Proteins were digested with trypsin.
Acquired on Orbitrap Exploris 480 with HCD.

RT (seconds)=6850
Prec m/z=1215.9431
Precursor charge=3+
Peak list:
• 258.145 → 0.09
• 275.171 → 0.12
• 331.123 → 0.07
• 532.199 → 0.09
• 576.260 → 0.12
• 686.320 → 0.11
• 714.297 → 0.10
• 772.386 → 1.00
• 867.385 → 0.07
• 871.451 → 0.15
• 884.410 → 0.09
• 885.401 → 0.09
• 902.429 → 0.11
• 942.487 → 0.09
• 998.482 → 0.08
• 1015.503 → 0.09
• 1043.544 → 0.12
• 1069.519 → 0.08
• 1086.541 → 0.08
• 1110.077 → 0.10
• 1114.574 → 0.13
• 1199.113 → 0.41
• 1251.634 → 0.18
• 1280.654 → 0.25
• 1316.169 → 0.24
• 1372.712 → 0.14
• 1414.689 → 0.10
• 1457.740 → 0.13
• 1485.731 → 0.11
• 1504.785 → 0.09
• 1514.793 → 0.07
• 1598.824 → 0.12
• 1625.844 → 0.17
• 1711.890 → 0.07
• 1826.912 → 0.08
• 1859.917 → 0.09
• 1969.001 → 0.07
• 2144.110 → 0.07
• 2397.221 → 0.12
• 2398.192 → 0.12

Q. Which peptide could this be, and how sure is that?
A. NSENSSLGLLAYPSLMAADILAYHATAVPVGEDQK (99%)

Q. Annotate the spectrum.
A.
| m/z | ion |
|---|---|
| 258.15 | y2-NH3 |
| 275.17 | y2 |
| 331.12 | b3 |
| 532.20 | b5 |
| 576.26 | y5 |
| 714.30 | b7-H2O |
| 772.39 | y7 |
| 871.45 | y8 |
| 884.41 | b9-H2O |
| 885.40 | b9-NH3 |
| 902.43 | b9 |
| 942.49 | y9 |
| 998.48 | b10-NH3 |
| 1015.50 | b10 |
| 1043.54 | y10 |
| 1069.52 | b11-NH3 |
| 1086.54 | b11 |
| 1114.57 | y11 |
| 1199.11 | y23++ |
| 1251.63 | y12 |
| 1280.65 | y24++ |
| 1316.17 | y25++ |
| 1372.71 | y26++ |
| 1414.69 | y13 |
| 1457.74 | y28++ |
| 1485.73 | y14 |
| 1598.82 | y15 |
| 1711.89 | y16 |
| 1826.91 | y17 |
| 1969.00 | y19 |
| 2397.22 | y23 |

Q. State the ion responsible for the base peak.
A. m/z: 772.386 | Ion: y7 | Description: the last 7 residues (PVGEDQK), charge 1+

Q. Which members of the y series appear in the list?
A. y2, y5, y7, y8, y9, y10, y11, y12, y13, y14, y15, y16, y17, y19, y23, y24, y25, y26 and y28.

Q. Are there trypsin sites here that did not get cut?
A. Zero missed sites.